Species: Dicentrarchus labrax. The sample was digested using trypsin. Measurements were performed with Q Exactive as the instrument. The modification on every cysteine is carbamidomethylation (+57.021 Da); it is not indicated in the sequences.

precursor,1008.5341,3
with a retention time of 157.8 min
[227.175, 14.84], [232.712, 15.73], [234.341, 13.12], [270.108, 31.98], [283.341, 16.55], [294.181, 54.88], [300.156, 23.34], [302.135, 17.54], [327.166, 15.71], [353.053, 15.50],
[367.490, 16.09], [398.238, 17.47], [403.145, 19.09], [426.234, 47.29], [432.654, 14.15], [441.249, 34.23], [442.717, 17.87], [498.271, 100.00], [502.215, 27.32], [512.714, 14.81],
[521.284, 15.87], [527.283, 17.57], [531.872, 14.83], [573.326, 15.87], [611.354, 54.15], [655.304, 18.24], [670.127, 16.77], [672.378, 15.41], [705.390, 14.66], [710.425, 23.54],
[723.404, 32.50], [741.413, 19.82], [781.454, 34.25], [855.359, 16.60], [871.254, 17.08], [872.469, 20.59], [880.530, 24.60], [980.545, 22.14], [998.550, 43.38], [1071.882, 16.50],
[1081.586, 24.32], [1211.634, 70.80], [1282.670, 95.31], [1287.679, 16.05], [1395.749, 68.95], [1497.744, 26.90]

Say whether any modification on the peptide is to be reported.
No modifications to list.

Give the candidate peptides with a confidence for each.
TGPAVTTLSAVTEAESLIADSEVAVIGFFK
Confidence in the match: almost certain

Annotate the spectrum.
m/z 498.271: y4
m/z 1282.670: y12
m/z 1211.634: y11
m/z 1395.749: y13
m/z 294.181: y2
m/z 611.354: y5
m/z 426.234: b5
m/z 998.550: b11
m/z 781.454: y7
m/z 441.249: y3
m/z 723.404: b8-H2O
m/z 1497.744: b16-H2O
m/z 880.530: y8
m/z 1081.586: b12-H2O
m/z 710.425: y6
m/z 300.156: int. IAD
m/z 980.545: b11-H2O
m/z 741.413: b8
m/z 403.145: int. ADSE
m/z 527.283: b6
m/z 302.135: int. TEA
m/z 398.238: a5
m/z 327.166: b4
m/z 227.175: int. LI